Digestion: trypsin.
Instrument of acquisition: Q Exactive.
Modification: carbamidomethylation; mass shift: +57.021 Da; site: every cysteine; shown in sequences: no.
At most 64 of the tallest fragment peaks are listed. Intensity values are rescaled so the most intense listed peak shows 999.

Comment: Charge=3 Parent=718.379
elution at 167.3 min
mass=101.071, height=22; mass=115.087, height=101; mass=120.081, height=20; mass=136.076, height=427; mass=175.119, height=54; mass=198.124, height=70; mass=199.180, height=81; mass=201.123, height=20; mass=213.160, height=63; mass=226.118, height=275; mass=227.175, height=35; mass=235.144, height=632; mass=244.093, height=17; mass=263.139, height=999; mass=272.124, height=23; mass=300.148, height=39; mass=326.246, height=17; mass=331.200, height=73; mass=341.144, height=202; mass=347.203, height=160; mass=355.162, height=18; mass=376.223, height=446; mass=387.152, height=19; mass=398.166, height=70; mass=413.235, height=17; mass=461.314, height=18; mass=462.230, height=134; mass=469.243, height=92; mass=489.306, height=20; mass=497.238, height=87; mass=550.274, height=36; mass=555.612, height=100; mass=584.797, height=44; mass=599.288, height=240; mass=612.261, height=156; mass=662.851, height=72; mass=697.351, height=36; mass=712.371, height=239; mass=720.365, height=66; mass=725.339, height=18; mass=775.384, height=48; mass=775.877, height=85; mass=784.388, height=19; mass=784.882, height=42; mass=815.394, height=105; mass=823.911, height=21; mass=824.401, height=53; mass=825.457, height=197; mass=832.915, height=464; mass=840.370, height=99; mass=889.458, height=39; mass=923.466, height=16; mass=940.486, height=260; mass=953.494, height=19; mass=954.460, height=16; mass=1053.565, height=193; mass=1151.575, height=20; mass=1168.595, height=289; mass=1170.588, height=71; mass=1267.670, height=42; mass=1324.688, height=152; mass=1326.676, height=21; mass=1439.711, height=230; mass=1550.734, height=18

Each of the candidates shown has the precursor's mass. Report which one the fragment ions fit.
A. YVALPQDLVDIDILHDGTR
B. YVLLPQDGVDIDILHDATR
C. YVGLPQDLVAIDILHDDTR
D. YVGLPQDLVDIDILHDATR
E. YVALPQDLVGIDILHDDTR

Answer B: YVLLPQDGVDIDILHDATR.

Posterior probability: 99%
Fragment assignments: {"Imm-Q": 101.071, "Imm-Y": 136.076, "y1": 175.119, "int. PQ-CO": 198.124, "int. LL-CO": 199.180, "int. VL": 213.160, "int. PQ": 226.118, "int. LL": 227.175, "a2": 235.144, "int. QD": 244.093, "b2": 263.139, "int. DGV": 272.124, "y5²⁺": 300.148, "int. VLL": 326.246, "int. PQD": 341.144, "y3": 347.203, "b3": 376.223, "int. DGVD": 387.152, "int. PQDG": 398.166, "y7²⁺": 413.235, "a4": 461.314, "y4": 462.230, "b4": 489.306, "int. PQDGV": 497.238, "y10²⁺": 584.797, "y5": 599.288, "int. PQDGVD": 612.261, "y12²⁺": 662.851, "y6": 712.371, "y13²⁺": 720.365, "y14-H2O²⁺": 775.384, "y14-NH3²⁺": 775.877, "y14²⁺": 784.388, "y15-H2O²⁺": 823.911, "y15-NH3²⁺": 824.401, "y7": 825.457, "y15²⁺": 832.915, "y16²⁺": 889.458, "y8-NH3": 923.466, "y8": 940.486, "y9": 1053.565, "y10-NH3": 1151.575, "y10": 1168.595, "y11": 1267.670, "y12": 1324.688, "y13": 1439.711, "y14-NH3": 1550.734}